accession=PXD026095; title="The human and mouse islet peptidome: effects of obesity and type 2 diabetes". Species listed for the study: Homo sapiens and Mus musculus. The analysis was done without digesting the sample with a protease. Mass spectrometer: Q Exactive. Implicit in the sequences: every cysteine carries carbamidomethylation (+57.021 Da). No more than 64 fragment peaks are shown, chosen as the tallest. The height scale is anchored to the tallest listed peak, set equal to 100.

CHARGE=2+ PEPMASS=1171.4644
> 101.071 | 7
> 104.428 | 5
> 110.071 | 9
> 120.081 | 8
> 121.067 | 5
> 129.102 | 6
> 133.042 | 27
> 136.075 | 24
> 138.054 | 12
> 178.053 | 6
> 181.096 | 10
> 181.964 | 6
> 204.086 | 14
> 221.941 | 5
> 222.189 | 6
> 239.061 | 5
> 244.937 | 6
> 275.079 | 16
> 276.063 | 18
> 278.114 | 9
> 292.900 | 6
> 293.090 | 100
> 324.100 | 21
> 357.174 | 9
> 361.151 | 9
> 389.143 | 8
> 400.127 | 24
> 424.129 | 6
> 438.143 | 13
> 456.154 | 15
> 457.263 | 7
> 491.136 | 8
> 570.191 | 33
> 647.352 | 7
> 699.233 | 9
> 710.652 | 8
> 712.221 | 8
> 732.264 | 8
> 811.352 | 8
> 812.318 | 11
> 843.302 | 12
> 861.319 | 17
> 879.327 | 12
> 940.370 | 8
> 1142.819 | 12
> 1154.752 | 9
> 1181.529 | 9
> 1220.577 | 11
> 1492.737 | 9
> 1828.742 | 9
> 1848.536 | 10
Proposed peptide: EQCCTSICSLYQLENYCN - 90%
Modified residues: only the fixed ones
Elemental formula: C94H144N26O36S4
Calculated mass: 2340.9119 Da
Error: +1.0 ppm
Backbone bonds with an ion: 7 of 17
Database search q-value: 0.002
From protein: Insulin (INS, P01308)
Species: Homo sapiens
Stretches of unproven order: E1-I7, C8-Y11, C17-N18
Matched peaks:
293.09	y2
570.19	y4
133.04	C(cam) immonium
400.13	b3-H2O
136.08	Y immonium
324.10	internal YC
276.06	y2-NH3
861.32	b7-H2O
275.08	y2-H2O
456.15	y3
438.14	y3-H2O
879.33	b7
812.32	y6
699.23	y5
361.15	internal SIC
357.17	internal LEN
940.37	y7
101.07	Q immonium